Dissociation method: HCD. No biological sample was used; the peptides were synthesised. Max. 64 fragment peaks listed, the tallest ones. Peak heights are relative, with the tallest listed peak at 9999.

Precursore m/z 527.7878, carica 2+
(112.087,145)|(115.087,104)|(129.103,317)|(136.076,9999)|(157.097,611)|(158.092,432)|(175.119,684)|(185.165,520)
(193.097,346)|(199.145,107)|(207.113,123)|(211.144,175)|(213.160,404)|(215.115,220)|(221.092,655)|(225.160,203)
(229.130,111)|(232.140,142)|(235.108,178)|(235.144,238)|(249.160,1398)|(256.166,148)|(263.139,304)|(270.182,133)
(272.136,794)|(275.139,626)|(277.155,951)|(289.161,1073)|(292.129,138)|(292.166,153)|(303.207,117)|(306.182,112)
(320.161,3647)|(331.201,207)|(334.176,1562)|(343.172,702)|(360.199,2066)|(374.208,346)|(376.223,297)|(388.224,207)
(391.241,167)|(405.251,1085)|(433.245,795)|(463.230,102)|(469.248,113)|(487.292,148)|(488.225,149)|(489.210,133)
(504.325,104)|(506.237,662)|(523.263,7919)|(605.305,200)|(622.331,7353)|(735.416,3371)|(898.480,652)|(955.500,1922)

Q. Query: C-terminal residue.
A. It is arginine (R).

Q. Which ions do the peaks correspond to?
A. 175.12 (y1 +R) | 232.14 (y2 +G) | 289.16 (y3 +G) | 360.20 (y4 +A) | 523.26 (y5 +Y) | 622.33 (y6 +V) | 735.42 (y7 +L) | 898.48 (y8 +Y) | 955.50 (y9 +G) | 157.10 (b2 +VG) | 320.16 (b3 +Y) | 433.25 (b4 +L) | 158.09 (y1-NH3) | 215.12 (y2-NH3) | 272.14 (y3-NH3) | 343.17 (y4-NH3) | 506.24 (y5-NH3) | 605.31 (y6-NH3) | 129.10 (a2) | 292.17 (a3) | 405.25 (a4) | 185.17 (LV-CO internal) | 193.10 (GY-CO internal) | 207.11 (YA-CO internal) | 213.16 (LV internal) | 221.09 (GY internal) | 235.11 (YA internal) | 235.14 (VY-CO internal) | 249.16 (YL-CO internal) | 263.14 (VY internal) | 277.16 (YL internal) | 292.13 (YAG internal) | 334.18 (GYL internal) | 376.22 (YLV internal) | 112.09 (Imm-R-NH3) | 136.08 (Imm-Y)

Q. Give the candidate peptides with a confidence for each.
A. VGYLVYAGGR (0.99)